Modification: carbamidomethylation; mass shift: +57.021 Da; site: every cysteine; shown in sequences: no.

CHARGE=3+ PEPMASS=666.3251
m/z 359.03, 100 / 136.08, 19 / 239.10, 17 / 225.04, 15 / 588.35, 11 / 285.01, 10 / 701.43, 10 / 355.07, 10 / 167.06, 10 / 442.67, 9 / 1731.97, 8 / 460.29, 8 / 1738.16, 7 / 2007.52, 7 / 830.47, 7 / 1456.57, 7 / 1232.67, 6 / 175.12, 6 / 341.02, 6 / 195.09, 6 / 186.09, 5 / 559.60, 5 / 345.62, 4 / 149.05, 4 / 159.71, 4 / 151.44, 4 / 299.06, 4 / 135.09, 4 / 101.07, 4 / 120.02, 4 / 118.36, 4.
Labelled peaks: 101.07 [imm Q], 136.08 [imm Y], 175.12 [y_1+], 195.09 [b_2+], 460.29 [y_4+], 588.35 [y_5+], 701.43 [y_6+], 830.47 [y_7+]
Potential peptides:
* GHM(ox)VYYGANSAELQTAIR | 90%
Chemical formula: C86H133N25O28S
Error: +3.1 ppm
Share of listed intensity explained: 22%
Cleavages seen: 6 of 17
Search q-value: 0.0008
Measured neutral mass: 1995.953 Da
Residues the ladder does not order: G1-H2, M3-A11, T15-I17

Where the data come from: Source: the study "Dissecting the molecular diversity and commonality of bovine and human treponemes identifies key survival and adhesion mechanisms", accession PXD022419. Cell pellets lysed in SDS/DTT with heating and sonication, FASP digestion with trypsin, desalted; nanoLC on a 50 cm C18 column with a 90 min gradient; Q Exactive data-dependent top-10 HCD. Conditions of this sample: material: cell pellet. Digested with trypsin. Instrument | Q Exactive.